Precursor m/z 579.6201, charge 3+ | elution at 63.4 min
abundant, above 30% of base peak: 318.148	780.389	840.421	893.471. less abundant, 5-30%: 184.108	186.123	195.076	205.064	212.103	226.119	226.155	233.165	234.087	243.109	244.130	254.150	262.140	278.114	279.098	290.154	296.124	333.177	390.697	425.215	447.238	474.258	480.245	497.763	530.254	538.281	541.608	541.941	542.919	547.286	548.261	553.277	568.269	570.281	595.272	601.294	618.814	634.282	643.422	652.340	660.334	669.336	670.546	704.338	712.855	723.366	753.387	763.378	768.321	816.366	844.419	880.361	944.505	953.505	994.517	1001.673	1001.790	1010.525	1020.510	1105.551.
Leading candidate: NPTSTNQTLGKDFADK
Match confidence: 99%
Elemental formula: C73H117N21O28
Calculated mass: 1735.8377 Da
Precursor mass error: +0.4 ppm
Share of listed intensity explained: 49%
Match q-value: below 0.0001
Protein match: Porin domain-containing protein (CT0893, Q8KE01)
Protein's organism: Chlorobaculum tepidum
Neutral mass: 1735.838 Da
Residues whose order the peaks leave open: N6-Q7, D15-K16
Peak assignments: {"a2": 184.108, "internal GK": 186.123, "b2-NH3": 195.076, "b2": 212.103, "internal NQ": 243.109, "y2-H2O": 244.130, "y2": 262.140, "b3-NH3": 296.124, "y3": 333.177, "y7++": 390.697, "y8++": 447.238, "y4": 480.245, "y9++": 497.763, "y15+++": 541.608, "y15+++ isotope": 541.941, "y10-NH3++": 553.277, "y5": 595.272, "y11++": 618.814, "y12-H2O++": 660.334, "y12++": 669.336, "y13-NH3++": 704.338, "y13++": 712.855, "y6": 723.366, "y14++": 763.378, "y7": 780.389, "y8": 893.471, "y9": 994.517, "y10-NH3": 1105.551}

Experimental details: The sample comes from Chlorobaculum tepidum TLS. Digestion was done with trypsin. The fragmentation method was HCD.